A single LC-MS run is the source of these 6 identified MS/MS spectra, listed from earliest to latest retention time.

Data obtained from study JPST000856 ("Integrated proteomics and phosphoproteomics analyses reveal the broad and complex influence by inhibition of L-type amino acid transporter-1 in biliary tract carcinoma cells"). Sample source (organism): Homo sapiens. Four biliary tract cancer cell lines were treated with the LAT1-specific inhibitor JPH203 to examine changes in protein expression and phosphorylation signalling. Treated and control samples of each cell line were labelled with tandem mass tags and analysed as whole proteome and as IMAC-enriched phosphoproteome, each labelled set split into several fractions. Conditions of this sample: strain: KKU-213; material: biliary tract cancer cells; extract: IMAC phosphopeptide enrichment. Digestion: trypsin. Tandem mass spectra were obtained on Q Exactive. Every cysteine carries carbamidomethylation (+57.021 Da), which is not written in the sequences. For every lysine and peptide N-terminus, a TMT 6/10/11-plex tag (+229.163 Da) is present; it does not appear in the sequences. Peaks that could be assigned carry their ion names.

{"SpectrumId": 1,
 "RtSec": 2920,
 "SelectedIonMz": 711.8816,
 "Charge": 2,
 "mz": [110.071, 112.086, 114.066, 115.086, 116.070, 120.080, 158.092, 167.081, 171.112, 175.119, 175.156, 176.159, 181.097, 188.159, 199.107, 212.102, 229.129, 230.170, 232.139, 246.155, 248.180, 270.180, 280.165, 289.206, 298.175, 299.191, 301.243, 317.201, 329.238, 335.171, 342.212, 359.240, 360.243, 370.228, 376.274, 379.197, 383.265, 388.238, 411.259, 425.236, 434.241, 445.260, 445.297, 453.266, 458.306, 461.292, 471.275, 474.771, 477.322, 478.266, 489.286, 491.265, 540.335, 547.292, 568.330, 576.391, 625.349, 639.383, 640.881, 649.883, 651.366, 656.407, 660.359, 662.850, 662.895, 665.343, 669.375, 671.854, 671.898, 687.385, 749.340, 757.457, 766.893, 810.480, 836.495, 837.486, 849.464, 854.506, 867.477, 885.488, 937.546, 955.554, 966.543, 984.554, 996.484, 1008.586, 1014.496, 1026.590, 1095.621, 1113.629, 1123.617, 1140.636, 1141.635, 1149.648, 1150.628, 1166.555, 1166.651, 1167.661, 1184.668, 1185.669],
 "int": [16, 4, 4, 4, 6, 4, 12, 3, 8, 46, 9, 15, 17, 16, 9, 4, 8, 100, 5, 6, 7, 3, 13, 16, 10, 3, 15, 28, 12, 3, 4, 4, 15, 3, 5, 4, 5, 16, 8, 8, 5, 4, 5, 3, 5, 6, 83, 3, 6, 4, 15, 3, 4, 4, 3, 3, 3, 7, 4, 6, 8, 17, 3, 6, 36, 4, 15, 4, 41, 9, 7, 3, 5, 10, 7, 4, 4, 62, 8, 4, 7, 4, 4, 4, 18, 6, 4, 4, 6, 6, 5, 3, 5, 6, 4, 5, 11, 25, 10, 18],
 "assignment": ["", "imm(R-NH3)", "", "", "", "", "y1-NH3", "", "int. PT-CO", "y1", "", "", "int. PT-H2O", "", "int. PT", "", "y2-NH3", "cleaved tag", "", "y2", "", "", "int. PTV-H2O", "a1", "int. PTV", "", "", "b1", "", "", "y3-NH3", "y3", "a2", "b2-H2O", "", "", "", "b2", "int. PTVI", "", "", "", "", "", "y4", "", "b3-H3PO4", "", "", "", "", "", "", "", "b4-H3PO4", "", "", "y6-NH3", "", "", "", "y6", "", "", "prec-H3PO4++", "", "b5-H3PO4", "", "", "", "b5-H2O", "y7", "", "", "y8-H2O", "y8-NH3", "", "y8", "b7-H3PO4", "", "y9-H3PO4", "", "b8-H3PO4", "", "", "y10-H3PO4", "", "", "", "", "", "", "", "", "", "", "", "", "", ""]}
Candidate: SAT(+79.97)PTPTVIAR (prob. 0.99)
Protein: Zinc finger protein 516 (ZNF516, Q92618); Observed mass: 1421.749 Da; Stretches of unproven order: P6-T7

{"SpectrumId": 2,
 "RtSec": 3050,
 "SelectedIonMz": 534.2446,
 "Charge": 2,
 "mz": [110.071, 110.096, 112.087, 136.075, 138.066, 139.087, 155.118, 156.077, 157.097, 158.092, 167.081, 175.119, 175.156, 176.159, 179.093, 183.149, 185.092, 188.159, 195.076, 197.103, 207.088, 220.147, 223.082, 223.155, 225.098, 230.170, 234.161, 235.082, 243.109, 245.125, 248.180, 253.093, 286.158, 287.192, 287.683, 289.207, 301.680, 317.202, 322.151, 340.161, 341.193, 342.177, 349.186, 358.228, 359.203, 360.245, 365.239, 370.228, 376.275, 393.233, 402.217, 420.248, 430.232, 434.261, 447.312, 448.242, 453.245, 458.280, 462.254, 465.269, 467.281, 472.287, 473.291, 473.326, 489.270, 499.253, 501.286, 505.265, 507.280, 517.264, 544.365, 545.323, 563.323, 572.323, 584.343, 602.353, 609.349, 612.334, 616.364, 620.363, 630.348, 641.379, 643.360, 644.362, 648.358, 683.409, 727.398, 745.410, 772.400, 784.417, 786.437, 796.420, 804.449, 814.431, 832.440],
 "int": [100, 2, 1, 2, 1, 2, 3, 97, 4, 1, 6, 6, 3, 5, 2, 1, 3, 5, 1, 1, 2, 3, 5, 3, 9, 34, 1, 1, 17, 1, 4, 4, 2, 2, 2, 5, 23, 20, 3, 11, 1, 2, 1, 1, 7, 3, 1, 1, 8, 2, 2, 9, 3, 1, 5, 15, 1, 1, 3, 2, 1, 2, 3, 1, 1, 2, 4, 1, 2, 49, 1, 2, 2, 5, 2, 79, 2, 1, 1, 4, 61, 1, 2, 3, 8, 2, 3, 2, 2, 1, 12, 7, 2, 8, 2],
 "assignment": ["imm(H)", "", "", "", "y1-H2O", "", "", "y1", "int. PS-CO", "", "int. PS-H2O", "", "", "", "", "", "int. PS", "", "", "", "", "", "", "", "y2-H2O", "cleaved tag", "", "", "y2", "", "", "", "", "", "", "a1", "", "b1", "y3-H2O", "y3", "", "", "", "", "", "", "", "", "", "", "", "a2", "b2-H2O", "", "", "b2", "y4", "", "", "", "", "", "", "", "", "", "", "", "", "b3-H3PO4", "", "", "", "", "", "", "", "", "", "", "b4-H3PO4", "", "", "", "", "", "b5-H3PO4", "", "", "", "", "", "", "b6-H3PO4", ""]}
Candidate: SMS(+79.97)LPSH (prob. 0.99)
Protein: Transmembrane gamma-carboxyglutamic acid protein 4 (PRRG4, Q9BZD6); Observed mass: 1066.475 Da; Stretches of unproven order: none

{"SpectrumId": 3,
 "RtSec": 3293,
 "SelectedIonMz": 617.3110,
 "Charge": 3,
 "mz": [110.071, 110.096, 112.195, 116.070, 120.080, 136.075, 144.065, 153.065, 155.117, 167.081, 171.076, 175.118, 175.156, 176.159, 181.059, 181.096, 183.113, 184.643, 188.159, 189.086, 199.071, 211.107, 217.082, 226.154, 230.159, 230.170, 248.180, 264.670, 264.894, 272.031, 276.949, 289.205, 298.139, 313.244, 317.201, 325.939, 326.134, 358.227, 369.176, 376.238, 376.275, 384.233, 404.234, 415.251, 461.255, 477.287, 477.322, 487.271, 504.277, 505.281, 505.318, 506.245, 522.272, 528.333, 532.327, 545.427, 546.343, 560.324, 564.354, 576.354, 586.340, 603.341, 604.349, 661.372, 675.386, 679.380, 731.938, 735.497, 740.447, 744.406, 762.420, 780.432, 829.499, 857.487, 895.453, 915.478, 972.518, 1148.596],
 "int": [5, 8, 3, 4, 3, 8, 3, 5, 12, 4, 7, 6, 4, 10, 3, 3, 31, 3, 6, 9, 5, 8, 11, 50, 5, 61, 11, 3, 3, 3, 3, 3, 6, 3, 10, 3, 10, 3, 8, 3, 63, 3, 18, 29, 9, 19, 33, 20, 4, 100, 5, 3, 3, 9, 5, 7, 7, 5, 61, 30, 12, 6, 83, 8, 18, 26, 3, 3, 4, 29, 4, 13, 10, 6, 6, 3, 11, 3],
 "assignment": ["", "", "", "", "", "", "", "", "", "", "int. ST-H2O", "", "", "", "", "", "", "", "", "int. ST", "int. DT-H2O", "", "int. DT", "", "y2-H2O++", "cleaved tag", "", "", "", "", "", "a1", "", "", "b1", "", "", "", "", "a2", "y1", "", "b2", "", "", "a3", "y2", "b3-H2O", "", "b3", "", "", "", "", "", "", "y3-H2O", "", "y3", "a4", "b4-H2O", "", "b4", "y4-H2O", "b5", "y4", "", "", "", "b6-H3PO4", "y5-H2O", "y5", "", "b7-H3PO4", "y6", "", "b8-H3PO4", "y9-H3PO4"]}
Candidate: SSTVAS(+79.97)LDTDSTK (prob. 0.99)
Protein: Integrin beta-1-binding protein 1 (ITGB1BP1, O14713); Observed mass: 1848.911 Da; Stretches of unproven order: S6-L7

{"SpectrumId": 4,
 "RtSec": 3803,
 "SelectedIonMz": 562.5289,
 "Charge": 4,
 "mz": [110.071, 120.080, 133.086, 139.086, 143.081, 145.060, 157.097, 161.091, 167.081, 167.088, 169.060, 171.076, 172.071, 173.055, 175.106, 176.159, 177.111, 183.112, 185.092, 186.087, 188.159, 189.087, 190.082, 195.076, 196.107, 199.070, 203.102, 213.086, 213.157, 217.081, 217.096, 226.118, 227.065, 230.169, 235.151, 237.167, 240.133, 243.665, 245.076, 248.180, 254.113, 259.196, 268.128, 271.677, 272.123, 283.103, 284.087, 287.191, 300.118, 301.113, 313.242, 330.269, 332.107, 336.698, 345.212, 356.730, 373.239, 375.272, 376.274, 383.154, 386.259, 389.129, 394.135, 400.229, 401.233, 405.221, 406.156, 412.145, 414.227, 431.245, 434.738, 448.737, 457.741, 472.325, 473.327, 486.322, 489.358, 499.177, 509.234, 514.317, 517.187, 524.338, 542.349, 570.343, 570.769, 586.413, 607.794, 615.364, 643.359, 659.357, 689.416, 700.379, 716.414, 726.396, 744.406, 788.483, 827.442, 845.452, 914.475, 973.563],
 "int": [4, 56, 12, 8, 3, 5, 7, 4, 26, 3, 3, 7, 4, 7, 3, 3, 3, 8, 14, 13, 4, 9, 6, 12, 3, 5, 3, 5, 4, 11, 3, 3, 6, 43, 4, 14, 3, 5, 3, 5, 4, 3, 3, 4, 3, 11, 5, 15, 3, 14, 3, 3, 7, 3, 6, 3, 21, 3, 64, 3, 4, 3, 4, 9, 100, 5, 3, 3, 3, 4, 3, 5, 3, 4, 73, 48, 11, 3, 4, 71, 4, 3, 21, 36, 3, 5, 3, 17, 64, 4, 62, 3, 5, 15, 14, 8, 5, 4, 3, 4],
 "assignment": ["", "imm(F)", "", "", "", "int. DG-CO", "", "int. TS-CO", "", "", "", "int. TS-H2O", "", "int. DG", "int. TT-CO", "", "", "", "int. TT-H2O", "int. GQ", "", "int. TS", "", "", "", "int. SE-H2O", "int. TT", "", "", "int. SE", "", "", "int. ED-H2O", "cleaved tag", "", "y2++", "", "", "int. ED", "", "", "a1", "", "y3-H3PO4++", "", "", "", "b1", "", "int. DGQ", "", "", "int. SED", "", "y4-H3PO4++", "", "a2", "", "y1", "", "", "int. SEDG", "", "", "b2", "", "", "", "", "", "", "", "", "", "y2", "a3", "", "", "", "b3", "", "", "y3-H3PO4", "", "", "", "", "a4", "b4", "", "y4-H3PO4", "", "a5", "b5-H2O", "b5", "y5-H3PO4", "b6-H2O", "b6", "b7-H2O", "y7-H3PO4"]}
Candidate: GNIETTSEDGQVFS(+79.97)PK (prob. 0.99)
Protein: Zinc finger CCCH domain-containing protein 13 (ZC3H13, Q5T200); Observed mass: 2246.086 Da; Stretches of unproven order: S7-S14

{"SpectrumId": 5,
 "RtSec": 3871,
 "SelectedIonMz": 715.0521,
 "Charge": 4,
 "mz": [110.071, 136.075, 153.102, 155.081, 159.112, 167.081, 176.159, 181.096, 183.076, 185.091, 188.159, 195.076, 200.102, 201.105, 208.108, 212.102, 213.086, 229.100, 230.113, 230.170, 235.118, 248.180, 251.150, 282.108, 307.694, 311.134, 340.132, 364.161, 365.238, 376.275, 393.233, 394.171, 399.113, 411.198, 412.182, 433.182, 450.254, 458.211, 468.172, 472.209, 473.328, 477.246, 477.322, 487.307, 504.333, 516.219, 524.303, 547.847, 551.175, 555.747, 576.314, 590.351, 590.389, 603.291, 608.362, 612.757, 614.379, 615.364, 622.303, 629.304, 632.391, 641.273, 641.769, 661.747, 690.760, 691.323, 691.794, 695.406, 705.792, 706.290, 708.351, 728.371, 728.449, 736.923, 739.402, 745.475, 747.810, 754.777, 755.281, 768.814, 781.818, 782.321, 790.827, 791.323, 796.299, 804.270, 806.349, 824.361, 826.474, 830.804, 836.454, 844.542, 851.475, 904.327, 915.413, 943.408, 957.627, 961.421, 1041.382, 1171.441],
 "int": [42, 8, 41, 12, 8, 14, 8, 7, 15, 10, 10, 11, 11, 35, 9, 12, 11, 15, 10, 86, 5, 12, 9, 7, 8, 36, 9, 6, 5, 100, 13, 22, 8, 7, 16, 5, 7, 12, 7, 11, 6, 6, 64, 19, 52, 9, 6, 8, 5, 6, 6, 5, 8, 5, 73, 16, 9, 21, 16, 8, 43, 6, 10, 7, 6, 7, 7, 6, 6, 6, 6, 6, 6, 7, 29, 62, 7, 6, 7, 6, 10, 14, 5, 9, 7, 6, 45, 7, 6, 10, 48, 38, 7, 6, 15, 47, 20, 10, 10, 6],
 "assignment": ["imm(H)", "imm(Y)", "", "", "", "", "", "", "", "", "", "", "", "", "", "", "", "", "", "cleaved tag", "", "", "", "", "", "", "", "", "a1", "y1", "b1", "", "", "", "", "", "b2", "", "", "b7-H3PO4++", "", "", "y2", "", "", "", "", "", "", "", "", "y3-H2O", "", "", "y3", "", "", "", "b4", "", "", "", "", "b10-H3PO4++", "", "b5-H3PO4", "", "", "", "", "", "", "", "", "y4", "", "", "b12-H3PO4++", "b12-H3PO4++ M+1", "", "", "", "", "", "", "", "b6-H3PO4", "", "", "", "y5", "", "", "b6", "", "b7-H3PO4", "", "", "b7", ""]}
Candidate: YGGDS(+79.97)DHPS(+79.97)DGETSVQPMMTK (prob. 0.90)
Protein: Microprocessor complex subunit DGCR8 (DGCR8, Q8WYQ5); Observed mass: 2856.179 Da; Stretches of unproven order: G3-D4, S5-D6, P8-Q16

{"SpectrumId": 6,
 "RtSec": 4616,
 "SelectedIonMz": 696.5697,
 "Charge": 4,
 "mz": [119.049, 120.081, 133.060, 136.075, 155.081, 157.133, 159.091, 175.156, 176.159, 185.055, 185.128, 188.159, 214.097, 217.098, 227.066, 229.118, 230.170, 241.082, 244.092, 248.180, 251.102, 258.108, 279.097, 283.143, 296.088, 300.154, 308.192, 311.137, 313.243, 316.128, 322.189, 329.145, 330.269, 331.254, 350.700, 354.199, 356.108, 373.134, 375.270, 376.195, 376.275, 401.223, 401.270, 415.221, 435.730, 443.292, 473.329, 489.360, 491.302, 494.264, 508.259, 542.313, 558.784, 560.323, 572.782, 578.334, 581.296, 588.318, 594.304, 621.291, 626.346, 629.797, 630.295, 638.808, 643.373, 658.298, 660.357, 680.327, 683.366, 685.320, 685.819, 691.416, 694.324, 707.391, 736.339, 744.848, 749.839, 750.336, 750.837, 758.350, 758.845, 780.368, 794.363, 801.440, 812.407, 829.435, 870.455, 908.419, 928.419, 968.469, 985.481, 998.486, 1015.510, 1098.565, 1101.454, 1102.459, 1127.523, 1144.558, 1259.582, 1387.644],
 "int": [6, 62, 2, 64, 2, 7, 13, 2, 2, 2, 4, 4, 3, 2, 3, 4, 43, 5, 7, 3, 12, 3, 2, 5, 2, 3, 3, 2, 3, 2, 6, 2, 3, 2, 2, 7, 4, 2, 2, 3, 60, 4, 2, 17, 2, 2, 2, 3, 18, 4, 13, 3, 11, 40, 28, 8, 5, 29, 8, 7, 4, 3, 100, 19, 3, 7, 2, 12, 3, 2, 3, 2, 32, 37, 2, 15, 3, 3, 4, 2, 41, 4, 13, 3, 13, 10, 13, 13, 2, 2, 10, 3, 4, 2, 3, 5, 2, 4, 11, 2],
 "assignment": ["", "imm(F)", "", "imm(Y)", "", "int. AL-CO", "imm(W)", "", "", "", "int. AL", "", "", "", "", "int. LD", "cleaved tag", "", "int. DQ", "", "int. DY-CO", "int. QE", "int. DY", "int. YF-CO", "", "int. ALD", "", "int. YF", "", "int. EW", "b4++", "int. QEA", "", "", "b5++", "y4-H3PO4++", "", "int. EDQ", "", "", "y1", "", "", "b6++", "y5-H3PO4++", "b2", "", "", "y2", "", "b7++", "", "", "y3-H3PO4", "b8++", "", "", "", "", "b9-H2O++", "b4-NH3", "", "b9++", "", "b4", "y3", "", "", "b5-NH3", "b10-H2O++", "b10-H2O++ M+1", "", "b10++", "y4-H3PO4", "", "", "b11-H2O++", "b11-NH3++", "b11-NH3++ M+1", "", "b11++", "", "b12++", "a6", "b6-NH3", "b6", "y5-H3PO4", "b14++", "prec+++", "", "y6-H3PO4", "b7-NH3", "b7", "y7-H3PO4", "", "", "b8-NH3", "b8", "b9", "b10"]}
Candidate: GRAEGEWEDQEALDYFS(+79.97)DK (prob. 0.99)
Protein: Bcl-2-associated transcription factor 1 (BCLAF1, Q9NYF8); Observed mass: 2782.250 Da; Stretches of unproven order: G1-R2, A3-E4, L13-D14, Y15-F16